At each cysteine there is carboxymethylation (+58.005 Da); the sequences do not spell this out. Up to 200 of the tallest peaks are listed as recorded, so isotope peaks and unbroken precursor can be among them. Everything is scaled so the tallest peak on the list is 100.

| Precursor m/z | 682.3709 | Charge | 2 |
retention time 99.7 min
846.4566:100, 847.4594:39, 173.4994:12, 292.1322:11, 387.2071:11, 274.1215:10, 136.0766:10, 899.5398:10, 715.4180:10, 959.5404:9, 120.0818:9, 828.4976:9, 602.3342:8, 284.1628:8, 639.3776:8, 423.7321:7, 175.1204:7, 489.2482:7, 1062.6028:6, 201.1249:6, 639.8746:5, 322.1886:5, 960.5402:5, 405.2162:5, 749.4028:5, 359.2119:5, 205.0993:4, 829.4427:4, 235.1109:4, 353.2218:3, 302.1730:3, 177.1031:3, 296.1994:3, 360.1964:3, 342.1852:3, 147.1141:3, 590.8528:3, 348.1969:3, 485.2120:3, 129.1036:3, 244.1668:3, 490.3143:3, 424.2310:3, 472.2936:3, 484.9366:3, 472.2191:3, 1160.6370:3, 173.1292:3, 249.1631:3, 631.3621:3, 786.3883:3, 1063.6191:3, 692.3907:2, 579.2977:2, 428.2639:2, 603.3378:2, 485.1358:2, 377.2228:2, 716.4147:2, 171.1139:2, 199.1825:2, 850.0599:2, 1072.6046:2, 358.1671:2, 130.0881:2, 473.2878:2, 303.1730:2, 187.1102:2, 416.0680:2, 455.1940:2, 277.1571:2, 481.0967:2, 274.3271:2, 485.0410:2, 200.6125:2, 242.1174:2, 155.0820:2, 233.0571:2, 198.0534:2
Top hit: GFSLLPGLQEFR
Confidence: 0.99
Formula: C64H98N16O17
Theoretical neutral mass: 1362.7296 Da
Mass error: -1.7 ppm
Matched intensity: 56%
Bonds covered: 8 of 11
Order not shown by the fragments: G1-F2, G7-L8, Q9-E10
Fragment annotation:
Imm-F: 120.08
internal PG: 155.08
internal GL: 171.11
internal SL-CO: 173.13
y1: 175.12
a2: 177.10
internal SL: 201.12
b2: 205.10
internal FS: 235.11
b3-H2O: 274.12
b3: 292.13
y2: 322.19
internal FSL: 348.20
a4: 377.22
b4-H2O: 387.21
b4: 405.22
y7^2: 423.73
y7^2+i: 424.23
y4: 579.30
y6: 749.40
y7: 846.46
y7+i: 847.46
y8: 959.54
y8+i: 960.54

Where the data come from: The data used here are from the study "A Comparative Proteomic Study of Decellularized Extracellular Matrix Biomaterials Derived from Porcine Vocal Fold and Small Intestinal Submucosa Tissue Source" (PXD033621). Sample: Sus scrofa. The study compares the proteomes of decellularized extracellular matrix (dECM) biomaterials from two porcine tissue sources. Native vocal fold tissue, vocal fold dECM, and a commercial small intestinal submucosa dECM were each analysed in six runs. The sample: material: small intestinal submucosa; treatment: decellularized (commercial). The digest was prepared with trypsin. The instrument used was Orbitrap Fusion.